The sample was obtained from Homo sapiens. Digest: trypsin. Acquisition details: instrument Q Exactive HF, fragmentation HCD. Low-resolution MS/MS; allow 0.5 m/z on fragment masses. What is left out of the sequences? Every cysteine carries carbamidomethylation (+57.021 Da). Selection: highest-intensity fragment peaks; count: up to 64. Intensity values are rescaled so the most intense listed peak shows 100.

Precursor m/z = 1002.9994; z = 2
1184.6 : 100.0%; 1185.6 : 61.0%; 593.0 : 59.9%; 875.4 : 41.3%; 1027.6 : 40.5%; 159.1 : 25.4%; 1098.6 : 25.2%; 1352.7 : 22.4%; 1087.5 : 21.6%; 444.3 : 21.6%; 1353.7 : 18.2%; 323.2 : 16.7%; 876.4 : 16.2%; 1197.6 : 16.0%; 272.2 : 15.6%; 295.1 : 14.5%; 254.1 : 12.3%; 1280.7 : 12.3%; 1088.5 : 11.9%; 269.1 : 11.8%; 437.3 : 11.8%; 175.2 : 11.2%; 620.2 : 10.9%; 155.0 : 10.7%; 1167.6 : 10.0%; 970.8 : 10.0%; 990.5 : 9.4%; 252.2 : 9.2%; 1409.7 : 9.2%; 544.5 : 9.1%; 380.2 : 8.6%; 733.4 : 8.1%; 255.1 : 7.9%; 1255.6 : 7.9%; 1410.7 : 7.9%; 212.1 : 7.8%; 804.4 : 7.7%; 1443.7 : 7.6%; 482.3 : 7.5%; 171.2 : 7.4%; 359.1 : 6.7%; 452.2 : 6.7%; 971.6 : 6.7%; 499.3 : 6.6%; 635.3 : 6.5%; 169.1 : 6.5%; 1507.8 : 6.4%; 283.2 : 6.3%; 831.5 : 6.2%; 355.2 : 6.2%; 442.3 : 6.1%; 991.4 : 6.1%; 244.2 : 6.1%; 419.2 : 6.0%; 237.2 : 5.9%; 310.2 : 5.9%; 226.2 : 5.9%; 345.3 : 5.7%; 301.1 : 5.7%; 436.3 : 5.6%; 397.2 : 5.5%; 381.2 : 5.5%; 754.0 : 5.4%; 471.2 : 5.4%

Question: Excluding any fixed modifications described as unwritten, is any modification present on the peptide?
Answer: None to report.

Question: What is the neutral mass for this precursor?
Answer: It comes to 2003.984 Da, via (m/z − 1.00728) × 2.

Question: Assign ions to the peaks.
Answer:
- y1 +R, 175.2
- y2 +P, 272.2
- y3 +S, 359.1
- y5 +CT, 620.2
- y6 +L, 733.4
- y7 +A, 804.4
- y8 +A, 875.4
- y9 +D, 990.5
- y10 +P, 1087.5
- y10 2+, 544.5
- y11 +P, 1184.6
- y11 2+, 593.0
- y12 +A, 1255.6
- y13 +P, 1352.7
- y14 +G, 1409.7
- y15 2+ +P, 754.0
- b5, 499.3
- y2-H2O, 254.1
- y11-NH3, 1167.6
- b5-NH3, 482.3
- b7-H2O, 635.3
- a2, 171.2
- a5, 471.2
- Imm-W, 159.1
- y8 iso1, 876.4
- y9 iso1, 991.4
- y10 iso1, 1088.5
- y11 iso1, 1185.6
- y13 iso1, 1353.7
- y14 iso1, 1410.7

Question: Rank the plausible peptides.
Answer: {"VVWGGPGPAPPDAALCTSPR": "near certain, 99%"}

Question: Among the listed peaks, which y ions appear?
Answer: y1, y2, y3, y5, y6, y7, y8, y9, y10, y11, y12, y13, y14 and y15.